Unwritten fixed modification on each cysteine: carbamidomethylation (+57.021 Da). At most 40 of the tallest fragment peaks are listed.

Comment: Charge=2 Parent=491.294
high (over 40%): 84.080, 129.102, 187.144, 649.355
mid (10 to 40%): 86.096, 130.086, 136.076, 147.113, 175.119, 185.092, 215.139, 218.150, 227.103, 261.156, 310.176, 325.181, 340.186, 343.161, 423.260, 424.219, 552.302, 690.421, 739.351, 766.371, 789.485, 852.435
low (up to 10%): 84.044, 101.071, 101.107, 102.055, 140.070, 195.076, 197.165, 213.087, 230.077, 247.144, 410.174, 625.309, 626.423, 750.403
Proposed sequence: KYVM[+15.9949]ILAK (good)
Monoisotopic mass: 980.5729 Da | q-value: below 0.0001
Ions assigned: imm K-NH3 at 84.080 | imm L/I at 86.096 | a1 at 101.107 | y1-H2O at 129.102 | y1-NH3 at 130.086 | imm Y at 136.076 | y1 at 147.113 | y2 at 218.150 | y6-CH4SO at 626.423 | y6 at 690.421 | y7-CH4SO at 789.485
Likely interfering peptide: ETTPEIYK [z=2] - y2 at 310.176 | y3 at 423.260 | y4 at 552.302 | y5 at 649.355 | y6 at 750.403

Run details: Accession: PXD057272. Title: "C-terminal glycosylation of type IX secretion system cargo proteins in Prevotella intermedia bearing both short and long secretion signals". Taxon: Prevotella intermedia ATCC 25611 = DSM 20706. The sample: strain: ATCC 25611; medium: brain-heart infusion and tryptic soy broth with hemin, vitamin K and cysteine; time: 24 h growth. The digestion used trypsin. The mass spectrometer was Orbitrap Fusion Lumos.